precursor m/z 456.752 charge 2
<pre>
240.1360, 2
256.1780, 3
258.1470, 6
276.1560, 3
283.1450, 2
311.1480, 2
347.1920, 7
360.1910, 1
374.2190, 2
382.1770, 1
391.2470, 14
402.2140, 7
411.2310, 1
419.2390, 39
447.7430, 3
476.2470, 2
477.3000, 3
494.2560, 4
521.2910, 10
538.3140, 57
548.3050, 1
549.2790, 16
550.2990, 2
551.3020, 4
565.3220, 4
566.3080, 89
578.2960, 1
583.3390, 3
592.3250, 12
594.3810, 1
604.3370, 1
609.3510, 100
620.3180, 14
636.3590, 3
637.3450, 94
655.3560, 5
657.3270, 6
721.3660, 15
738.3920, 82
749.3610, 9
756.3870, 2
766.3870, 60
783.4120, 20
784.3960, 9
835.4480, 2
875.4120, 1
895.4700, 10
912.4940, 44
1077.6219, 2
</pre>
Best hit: RVYFAEK, 99%
Formula: C43H65N11O11; Calculated monoisotopic mass: 911.4865 Da; Protein match: Cysteine-rich protein 2 (Crip2, Q9DCT8); Protein positions: 132-138; Organism: Mus musculus; Order taken from the database: none
Assigned peaks:
- b2, 256.1780
- y2-H2O, 258.1470
- y2, 276.1560
- y3, 347.1920
- int. YFA, 382.1770
- a3, 391.2470
- b3-NH3, 402.2140
- b3, 419.2390
- prec-H2O²⁺, 447.7430
- y4-H2O, 476.2470
- y4, 494.2560
- a4, 538.3140
- b4-H2O, 548.3050
- b4-NH3, 549.2790
- b4, 566.3080
- a5, 609.3510
- b5-NH3, 620.3180
- b5, 637.3450
- y5, 657.3270
- y6-H2O, 738.3920
- b6-NH3, 749.3610
- y6, 756.3870
- b6, 766.3870
- prec, 912.4940

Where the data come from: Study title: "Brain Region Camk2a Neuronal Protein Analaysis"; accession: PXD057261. Sample organism: Mus musculus. Sample conditions: extract: BONCAT-labelled protein enrichment (DBCO beads). Digestion enzyme: trypsin. Measured on timsTOF Pro.